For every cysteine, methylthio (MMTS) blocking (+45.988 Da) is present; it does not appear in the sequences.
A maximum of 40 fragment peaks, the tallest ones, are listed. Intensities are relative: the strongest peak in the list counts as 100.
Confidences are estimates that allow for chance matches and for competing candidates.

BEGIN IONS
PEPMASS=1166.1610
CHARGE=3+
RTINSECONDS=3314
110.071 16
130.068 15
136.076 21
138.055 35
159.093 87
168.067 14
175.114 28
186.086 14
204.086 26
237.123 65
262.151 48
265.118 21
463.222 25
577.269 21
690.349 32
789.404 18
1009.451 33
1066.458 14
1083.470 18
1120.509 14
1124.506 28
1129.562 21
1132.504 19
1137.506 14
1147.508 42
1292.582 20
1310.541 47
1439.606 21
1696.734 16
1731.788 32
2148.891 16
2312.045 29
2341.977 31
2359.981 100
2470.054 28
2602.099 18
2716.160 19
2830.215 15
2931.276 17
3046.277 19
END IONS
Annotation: 262.151 is y2 +SR | 463.222 is y4 +SN | 577.269 is y5 +N | 690.349 is y6 +L | 1009.451 is y9 +CAV | 1310.541 is y12 +GED | 1439.606 is y13 +E | 1696.734 is y16 +GSL | 2148.891 is y20 | 2359.981 is y22 +PN | 2716.160 is y25 +LNE | 3046.277 is y28 +NTD | 265.118 is b2 +TY | 1137.506 is b9 | 2341.977 is y22-H2O | 2470.054 is b22-H2O | 237.123 is a2 | 110.071 is Imm-H | 136.076 is Imm-Y | 159.093 is Imm-W
Assignment: TYWNTDLNEPNN[Deamidated]HAEGSLEGEDCAVLNSNSR (low, 45%); else TYWNTDLNEPN[Deamidated]NHAEGSLEGEDCAVLNSNSR (very low, 35%)
Observed mass: 3495.461 Da

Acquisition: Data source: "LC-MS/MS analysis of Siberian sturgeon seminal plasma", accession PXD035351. The sample material stems from Acipenser baerii. Sample details: material: seminal plasma; treatment: LH-RH injection. Cleavage enzyme: trypsin. Measurements were performed with Orbitrap Exploris 480 as the instrument.